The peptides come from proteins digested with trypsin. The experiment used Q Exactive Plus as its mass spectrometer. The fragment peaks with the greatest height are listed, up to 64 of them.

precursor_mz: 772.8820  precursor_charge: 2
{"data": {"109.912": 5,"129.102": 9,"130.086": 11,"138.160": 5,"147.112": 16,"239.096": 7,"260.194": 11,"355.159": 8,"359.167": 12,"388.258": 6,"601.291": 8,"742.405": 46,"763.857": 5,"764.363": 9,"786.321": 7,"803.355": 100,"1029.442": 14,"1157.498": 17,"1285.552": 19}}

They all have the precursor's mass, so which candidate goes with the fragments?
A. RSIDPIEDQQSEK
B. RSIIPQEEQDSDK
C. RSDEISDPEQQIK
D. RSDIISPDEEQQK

C. Matched ions (b and y): 1 for A, 1 for B, 10 for C and 2 for D.

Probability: 99%
Explained peaks: 129.10 (y1-H2O); 130.09 (y1-NH3); 147.11 (y1); 260.19 (y2); 355.16 (int(PEQ)); 359.17 (b3); 388.26 (y3); 601.29 (b5); 742.41 (y6); 763.86 (p-H2O++); 764.36 (p-NH3++); 786.32 (b7-NH3); 803.36 (b7); 1029.44 (b9); 1157.50 (b10); 1285.55 (b11)